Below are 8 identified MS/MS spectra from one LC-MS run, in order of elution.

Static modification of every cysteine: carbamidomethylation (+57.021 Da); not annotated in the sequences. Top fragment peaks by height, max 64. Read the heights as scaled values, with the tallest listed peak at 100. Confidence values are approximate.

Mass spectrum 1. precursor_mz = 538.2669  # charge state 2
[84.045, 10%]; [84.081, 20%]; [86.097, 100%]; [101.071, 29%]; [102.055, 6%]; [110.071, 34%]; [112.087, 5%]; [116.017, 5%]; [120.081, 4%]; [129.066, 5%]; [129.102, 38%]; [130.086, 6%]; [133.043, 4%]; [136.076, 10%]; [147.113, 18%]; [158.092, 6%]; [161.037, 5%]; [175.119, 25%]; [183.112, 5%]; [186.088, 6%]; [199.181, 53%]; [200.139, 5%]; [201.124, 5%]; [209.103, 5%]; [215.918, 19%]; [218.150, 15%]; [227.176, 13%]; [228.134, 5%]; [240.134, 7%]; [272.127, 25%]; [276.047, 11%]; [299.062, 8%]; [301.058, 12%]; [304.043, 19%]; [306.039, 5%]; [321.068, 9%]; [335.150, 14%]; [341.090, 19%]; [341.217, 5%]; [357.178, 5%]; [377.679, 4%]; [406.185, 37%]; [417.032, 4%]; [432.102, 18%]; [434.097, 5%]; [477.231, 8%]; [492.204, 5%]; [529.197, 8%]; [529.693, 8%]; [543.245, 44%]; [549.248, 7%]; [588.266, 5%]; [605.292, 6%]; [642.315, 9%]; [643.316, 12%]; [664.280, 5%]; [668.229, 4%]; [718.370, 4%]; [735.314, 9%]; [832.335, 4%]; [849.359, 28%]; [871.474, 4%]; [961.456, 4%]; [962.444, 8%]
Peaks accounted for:
147.113  y1 +K
218.150  y2 +A
549.248  y5 +TDD
664.280  y6 +D
735.314  y7 +A
849.359  y8 +N
962.444  y9 +I
227.176  b2 +II
341.217  b3 +N
129.102  y1-H2O
130.086  y1-NH3
200.139  y2-H2O
201.124  y2-NH3
832.335  y8-NH3
199.181  a2
84.081  immonium K-NH3
86.097  immonium L/I
First choice: IINADTDDAK [high]

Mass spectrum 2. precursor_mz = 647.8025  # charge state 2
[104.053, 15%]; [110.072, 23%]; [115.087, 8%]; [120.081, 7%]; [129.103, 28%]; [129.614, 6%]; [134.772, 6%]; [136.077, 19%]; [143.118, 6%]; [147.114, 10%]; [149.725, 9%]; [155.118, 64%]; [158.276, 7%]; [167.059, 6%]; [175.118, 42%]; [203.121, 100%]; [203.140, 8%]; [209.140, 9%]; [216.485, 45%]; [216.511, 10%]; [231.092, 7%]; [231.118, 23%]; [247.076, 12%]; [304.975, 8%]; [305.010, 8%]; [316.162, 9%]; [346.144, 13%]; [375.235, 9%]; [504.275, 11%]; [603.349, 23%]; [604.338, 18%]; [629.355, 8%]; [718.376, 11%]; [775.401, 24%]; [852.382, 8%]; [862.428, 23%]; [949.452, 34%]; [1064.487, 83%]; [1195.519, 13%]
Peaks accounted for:
175.118  y1 +R
375.235  y3 +TV
504.275  y4 +E
603.349  y5 +V
718.376  y6 +D
775.401  y7 +G
862.428  y8 +S
949.452  y9 +S
1064.487  y10 +D
1195.519  y11 +M
231.118  b2 +VM
346.144  b3 +D
203.121  a2
247.076  int MD
104.053  immonium M
First choice: VMDSSGDVETVR [high]

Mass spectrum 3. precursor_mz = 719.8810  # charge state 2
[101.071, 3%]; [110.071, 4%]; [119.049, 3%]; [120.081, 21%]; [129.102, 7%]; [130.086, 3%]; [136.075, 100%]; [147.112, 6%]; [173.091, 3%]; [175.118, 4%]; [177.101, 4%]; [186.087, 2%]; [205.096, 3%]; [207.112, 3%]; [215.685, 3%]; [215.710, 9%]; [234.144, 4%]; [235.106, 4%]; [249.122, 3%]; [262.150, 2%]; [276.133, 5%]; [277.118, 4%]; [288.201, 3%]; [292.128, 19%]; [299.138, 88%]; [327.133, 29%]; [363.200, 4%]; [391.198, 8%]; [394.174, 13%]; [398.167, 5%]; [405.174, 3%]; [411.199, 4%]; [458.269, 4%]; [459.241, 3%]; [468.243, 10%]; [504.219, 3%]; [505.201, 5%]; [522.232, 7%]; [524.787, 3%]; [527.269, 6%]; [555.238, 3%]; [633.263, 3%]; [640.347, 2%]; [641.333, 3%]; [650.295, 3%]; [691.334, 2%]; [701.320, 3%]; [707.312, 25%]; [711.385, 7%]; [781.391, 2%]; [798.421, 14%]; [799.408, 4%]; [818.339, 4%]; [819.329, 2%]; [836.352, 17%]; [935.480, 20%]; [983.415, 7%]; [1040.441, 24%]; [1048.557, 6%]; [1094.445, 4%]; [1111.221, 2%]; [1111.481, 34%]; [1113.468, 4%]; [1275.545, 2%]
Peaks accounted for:
175.118  y1 +R
262.150  y2 +S
527.269  y4 +HQ
640.347  y5 +I
711.385  y6 +A
798.421  y7 +S
935.480  y8 +H
468.243  y8²⁺
1048.557  y9 +I
524.787  y9²⁺
292.128  b3 +SGF
391.198  b4 +V
641.333  b6 +IH
799.408  b8 +SA
459.241  y8-H2O²⁺
781.391  b8-H2O
363.200  a4
101.071  immonium Q
110.071  immonium H
120.081  immonium F
First choice: SGFVIHSAIHQSR [high]

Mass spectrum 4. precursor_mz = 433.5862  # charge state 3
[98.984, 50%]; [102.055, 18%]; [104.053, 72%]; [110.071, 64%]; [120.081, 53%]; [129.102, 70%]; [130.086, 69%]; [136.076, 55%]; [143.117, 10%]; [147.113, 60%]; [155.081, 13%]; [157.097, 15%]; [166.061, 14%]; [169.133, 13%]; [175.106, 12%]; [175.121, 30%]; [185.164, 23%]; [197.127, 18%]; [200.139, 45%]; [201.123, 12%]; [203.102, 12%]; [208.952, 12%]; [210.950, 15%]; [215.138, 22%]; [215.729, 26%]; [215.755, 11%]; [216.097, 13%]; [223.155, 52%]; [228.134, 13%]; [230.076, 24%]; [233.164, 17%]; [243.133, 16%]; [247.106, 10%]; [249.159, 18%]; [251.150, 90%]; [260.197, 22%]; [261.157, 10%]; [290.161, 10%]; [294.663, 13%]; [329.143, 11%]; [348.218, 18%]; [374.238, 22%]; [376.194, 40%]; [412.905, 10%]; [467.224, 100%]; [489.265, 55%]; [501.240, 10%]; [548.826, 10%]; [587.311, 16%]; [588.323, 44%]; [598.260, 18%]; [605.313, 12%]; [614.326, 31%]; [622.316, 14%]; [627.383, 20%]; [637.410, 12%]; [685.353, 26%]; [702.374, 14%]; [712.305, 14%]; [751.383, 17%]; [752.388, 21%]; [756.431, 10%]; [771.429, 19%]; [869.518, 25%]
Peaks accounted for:
147.113  y1 +K
261.157  y2 +N
374.238  y3 +L
756.431  y6 +ERP
869.518  y7 +L
548.826  y9²⁺ +NI
203.102  b2 +TT
129.102  y1-H2O
130.086  y1-NH3
175.106  a2
102.055  immonium E
First choice: TTNILERPLNK [fairly high]

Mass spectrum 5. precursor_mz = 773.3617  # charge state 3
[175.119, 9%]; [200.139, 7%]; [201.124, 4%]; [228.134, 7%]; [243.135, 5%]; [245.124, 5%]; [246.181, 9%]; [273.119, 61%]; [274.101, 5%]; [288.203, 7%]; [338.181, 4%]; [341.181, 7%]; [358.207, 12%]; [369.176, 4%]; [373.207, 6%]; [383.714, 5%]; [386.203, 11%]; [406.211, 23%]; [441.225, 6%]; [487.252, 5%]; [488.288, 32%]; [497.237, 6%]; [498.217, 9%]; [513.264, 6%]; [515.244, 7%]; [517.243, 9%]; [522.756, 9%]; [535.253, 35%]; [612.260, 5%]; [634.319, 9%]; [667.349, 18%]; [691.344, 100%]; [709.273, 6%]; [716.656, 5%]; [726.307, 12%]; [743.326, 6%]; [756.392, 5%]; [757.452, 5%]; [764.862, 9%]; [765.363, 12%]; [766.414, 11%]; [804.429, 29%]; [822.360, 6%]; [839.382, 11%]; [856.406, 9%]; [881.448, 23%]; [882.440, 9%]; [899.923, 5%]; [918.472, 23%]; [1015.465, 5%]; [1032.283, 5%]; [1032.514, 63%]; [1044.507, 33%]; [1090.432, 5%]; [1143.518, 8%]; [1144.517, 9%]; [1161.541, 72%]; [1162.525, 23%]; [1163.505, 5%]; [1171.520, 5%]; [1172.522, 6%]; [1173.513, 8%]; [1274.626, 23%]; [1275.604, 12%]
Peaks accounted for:
175.119  y1 +R
338.181  y2 +Y
667.349  y5 +SNK
766.414  y6 +V
383.714  y6²⁺
881.448  y7 +D
441.225  y7²⁺
1044.507  y8 +Y
522.756  y8²⁺
899.923  y16²⁺
716.656  y19³⁺ +YGE
1090.432  b11
634.319  y11-H2O²⁺
726.307  b7-H2O
First choice: GLYGEHSDSSGAIYDVSNKYR [fairly high]

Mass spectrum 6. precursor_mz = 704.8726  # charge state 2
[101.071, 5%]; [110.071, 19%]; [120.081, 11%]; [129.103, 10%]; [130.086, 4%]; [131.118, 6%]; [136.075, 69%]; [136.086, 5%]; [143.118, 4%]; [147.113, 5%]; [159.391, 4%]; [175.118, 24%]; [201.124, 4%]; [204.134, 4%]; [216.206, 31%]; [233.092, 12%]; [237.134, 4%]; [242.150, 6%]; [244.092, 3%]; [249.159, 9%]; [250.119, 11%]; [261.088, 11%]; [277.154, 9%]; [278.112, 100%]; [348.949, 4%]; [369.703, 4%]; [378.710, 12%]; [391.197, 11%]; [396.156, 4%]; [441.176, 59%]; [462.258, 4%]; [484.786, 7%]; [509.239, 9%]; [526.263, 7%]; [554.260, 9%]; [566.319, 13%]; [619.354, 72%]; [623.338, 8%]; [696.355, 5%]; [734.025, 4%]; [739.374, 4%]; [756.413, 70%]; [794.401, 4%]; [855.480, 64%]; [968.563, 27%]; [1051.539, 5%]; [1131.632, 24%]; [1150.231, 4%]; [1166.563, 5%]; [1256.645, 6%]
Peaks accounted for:
175.118  y1 +R
619.354  y5
756.413  y6 +H
378.710  y6²⁺
855.480  y7 +V
968.563  y8 +I
484.786  y8²⁺
1131.632  y9 +Y
566.319  y9²⁺
623.338  y10²⁺ +N
278.112  b2 +YN
441.176  b3 +Y
554.260  b4 +I
261.088  b2-NH3
250.119  a2
526.263  a4
696.355  parent-NH3²⁺
237.134  int VH
249.159  int YI-CO
277.154  int YI
391.197  int NYI
110.071  immonium H
136.075  immonium Y
First choice: YNYIVHPLAYR [high]

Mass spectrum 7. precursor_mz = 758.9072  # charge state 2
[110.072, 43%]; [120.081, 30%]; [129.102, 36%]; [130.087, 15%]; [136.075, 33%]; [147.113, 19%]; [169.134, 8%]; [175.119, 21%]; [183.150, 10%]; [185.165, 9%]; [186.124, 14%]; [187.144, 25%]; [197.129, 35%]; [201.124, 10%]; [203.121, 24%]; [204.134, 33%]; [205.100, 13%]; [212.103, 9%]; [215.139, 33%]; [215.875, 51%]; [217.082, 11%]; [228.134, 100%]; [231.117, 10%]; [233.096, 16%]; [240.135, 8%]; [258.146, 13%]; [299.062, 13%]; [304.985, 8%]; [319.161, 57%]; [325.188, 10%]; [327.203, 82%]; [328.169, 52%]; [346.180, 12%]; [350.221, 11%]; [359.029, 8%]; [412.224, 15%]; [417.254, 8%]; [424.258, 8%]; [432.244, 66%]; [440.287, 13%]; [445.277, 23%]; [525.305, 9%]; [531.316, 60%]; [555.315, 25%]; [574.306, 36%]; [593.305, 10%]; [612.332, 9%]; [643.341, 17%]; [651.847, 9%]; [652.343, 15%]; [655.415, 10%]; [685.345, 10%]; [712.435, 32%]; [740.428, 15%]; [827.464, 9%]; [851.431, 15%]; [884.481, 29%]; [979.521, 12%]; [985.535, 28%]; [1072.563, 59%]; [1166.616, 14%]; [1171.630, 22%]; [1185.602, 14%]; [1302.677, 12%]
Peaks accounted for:
147.113  y1 +K
445.277  y4 +GIQ
655.415  y6 +PI
712.435  y7 +G
827.464  y8 +D
884.481  y9 +G
985.535  y10 +T
1072.563  y11 +S
1171.630  y12 +V
1302.677  y13 +M
651.847  y13²⁺
215.139  b2 +IT
346.180  b3 +M
129.102  y1-H2O
130.087  y1-NH3
258.146  y2-NH3
197.129  b2-H2O
328.169  b3-H2O
187.144  a2
325.188  int GPIG
First choice: ITMVSTGDGPIGIQK [high]

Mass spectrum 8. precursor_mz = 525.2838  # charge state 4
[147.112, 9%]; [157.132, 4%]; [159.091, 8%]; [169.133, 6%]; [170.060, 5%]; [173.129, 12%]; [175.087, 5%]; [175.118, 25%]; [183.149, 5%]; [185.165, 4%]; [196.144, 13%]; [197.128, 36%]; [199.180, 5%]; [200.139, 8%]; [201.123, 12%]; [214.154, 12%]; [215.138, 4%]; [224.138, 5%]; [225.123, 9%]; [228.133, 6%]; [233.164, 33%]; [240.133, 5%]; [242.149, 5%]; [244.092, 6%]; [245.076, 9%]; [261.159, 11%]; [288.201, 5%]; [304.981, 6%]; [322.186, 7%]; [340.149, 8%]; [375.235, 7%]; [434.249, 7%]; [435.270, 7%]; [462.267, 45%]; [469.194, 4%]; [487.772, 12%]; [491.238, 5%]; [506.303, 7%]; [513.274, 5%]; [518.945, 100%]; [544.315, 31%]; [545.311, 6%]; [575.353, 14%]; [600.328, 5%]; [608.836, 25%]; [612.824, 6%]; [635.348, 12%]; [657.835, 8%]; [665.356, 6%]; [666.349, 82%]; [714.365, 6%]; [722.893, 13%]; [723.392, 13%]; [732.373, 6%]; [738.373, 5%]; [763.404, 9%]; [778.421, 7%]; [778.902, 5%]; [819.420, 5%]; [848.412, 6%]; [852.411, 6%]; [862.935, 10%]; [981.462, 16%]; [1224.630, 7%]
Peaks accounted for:
175.118  y1 +R
322.186  y2 +F
435.270  y3 +I
506.303  y4 +A
635.348  y5 +E
763.404  y6 +Q
1224.630  y10
612.824  y10²⁺
862.935  y14²⁺
261.159  b2 +LF
732.373  b12²⁺
233.164  a2
First choice: LFINEEKPHNIQEAIFR [high]

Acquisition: Protease for the digest: trypsin. The mass spectrometer used was Q Exactive HF-X, with HCD as the fragmentation method.